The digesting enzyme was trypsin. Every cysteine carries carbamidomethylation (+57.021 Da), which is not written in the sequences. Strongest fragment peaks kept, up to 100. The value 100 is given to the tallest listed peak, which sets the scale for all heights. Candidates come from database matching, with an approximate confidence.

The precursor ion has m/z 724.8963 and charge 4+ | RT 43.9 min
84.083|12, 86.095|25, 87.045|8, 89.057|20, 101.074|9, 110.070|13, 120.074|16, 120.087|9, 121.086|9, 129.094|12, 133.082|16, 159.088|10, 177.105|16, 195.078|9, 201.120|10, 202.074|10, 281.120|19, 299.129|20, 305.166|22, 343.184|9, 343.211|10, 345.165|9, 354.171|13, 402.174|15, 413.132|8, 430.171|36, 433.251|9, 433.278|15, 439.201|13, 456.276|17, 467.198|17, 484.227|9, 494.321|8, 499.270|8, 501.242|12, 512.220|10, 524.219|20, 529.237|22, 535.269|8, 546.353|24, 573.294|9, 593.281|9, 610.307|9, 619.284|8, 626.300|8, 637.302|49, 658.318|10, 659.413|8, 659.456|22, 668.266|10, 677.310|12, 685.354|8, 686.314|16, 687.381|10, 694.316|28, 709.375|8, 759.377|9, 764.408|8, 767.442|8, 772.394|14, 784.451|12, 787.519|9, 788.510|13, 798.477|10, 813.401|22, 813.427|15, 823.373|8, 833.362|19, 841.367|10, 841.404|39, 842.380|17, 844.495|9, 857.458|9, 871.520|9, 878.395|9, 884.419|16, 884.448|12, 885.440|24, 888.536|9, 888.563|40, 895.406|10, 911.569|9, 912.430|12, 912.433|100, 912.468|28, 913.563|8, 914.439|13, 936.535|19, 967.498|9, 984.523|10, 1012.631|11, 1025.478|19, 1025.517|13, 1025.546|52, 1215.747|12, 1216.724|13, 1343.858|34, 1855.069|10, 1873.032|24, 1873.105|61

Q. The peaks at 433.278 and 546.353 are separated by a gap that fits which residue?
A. They sit 113.075 apart, and that matches leucine or isoleucine (L/I) (residue mass 113.084).

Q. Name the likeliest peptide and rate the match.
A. TGGNHGIGFAIPSNMVKDIVTQLIKTGK
Confidence in the match: very high
Competing matches: none

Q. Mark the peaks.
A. 433.278 -> y4 | 546.353 -> y5 +I | 659.456 -> y6 +L | 787.519 -> y7 +Q | 888.563 -> y8 +T | 494.321 -> y9²⁺ +V | 1215.747 -> y11 +DI | 844.495 -> y15²⁺ | 936.535 -> y17²⁺ +PS | 467.198 -> b5 | 524.219 -> b6 +G | 637.302 -> b7 +I | 694.316 -> b8 +G | 841.404 -> b9 +F | 912.433 -> b10 +A | 1025.517 -> b11 +I | 871.520 -> y8-NH3 | 1855.069 -> y17-NH3 | 619.284 -> b7-H2O | 677.310 -> b8-NH3 | 823.373 -> b9-H2O | 895.406 -> b10-NH3 | 813.401 -> a9 | 86.095 -> imm L/I | 110.070 -> imm H

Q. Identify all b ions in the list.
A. b5, b6, b7, b8, b9, b10 and b11.

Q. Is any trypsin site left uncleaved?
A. 2 skipped, after K17 and K25.

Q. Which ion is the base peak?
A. It is b10 at m/z 912.433: the first 10 residues (TGGNHGIGFA), charge 1+.